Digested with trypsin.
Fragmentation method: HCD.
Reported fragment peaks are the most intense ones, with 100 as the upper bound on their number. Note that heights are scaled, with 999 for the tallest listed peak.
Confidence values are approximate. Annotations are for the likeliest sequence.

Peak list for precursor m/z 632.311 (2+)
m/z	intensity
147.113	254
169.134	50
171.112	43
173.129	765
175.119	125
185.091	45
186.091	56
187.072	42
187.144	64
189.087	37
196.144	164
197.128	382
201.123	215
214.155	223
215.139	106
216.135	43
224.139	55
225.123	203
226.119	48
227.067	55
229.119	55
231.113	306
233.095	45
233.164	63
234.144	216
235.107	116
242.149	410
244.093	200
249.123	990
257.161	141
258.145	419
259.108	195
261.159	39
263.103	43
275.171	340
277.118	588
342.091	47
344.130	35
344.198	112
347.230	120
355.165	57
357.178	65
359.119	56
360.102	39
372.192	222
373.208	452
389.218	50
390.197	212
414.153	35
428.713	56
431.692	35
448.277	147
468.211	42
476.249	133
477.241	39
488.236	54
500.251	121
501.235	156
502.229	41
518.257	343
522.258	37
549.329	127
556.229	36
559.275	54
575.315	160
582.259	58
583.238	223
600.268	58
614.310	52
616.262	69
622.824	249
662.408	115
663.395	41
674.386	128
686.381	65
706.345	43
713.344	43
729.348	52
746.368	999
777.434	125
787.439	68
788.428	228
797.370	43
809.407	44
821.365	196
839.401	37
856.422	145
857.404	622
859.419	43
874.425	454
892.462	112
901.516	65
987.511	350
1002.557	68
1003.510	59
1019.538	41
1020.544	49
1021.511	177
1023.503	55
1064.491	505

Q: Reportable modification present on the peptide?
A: No, none.

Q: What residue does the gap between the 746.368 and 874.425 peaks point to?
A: The separation is 128.057, consistent with glutamine (Q) at residue mass 128.059.

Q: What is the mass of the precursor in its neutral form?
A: (m/z − 1.00728) × 2 = 1262.607 Da.

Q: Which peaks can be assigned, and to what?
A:
147.11,y1
201.12,LD-CO internal
214.16,LQ-CO internal
229.12,LD internal
233.16,FL-CO internal
242.15,LQ internal
244.09,DQ internal
249.12,a2
257.16,y2-H2O
258.15,y2-NH3
259.11,b2-H2O
261.16,FL internal
275.17,y2
277.12,b2
357.18,QLD internal
359.12,DQD internal
372.19,b3-H2O
389.22,FLQ internal
390.20,b3
428.71,y7-H2O++
500.25,b4-H2O
501.24,b4-NH3
518.26,b4
559.28,y9-NH3++
614.31,b5-NH3
616.26,y5-NH3
729.35,b6-NH3
746.37,b6
856.42,b7-H2O
857.40,b7-NH3
874.43,b7
987.51,y8

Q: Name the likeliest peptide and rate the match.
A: EFLQLDQDQK
Match probability: 0.90
Probably co-isolated: EMTLNVVTAER, charge 2, m/z 631.82; its peaks: y1 175.12, y5 575.32, y6 674.39, y7 788.43, y9 1002.56